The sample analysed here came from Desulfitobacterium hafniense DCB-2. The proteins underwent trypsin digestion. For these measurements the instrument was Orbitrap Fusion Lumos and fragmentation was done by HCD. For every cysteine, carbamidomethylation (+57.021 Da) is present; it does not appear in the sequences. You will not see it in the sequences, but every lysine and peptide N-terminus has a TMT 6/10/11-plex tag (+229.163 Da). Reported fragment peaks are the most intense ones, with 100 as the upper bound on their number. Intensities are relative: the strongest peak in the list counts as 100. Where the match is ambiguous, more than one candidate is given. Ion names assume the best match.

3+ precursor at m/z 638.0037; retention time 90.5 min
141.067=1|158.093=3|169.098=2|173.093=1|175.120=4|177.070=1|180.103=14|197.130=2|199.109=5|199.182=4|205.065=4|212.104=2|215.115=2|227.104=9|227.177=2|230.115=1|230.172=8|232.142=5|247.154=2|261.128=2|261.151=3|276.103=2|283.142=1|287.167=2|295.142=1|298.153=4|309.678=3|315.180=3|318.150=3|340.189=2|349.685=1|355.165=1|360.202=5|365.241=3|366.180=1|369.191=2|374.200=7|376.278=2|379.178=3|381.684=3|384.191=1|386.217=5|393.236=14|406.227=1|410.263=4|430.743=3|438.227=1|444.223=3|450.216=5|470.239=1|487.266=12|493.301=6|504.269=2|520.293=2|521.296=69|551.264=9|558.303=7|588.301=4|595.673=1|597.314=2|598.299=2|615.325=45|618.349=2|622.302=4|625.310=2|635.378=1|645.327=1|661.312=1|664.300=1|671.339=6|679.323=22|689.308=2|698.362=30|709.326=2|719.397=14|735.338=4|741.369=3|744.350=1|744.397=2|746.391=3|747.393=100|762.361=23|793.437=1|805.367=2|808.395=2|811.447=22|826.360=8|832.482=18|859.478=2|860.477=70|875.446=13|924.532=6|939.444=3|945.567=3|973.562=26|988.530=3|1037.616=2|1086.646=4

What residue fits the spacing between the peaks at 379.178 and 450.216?
The gap amounts to 71.038; the matching residue is alanine (A) at residue mass 71.037.

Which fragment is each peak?
- 175.120: y1
- 232.142: y2
- 379.178: y3
- 450.216: y4
- 551.264: y5
- 622.302: y6
- 679.323: y7
- 826.360: y8
- 939.444: y9
- 393.236: b1
- 521.296: b2
- 618.349: b3
- 747.393: b4
- 860.477: b5
- 973.562: b6
- 1086.646: b7
- 158.093: y1-17
- 215.115: y2-17
- 315.180: y3-64
- 386.217: y4-64
- 487.266: y5-64
- 558.303: y6-64
- 615.325: y7-64
- 661.312: y7-18
- 762.361: y8-64
- 875.446: y9-64
- 988.530: y10-64
- 504.269: b2-17
- 365.241: a1
- 493.301: a2
- 719.397: a4
- 832.482: a5
- 945.567: a6
- 173.093: internal AT
- 177.070: internal M(+15.99)G-28
- 199.109: internal PE-28
- 199.182: internal II-28
- 205.065: internal M(+15.99)G
- 212.104: internal GAT-18
- 227.104: internal PE
- 227.177: internal II
- 230.115: internal GAT
- 261.128: internal LM(+15.99)
- 276.103: internal M(+15.99)GA
- 318.150: internal LM(+15.99)G
- 340.189: internal PEI
- 355.165: internal QPE
- 230.172: tag ion

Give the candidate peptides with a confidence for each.
YQPEIILM(+15.99)GATAM(+15.99)GR [99%]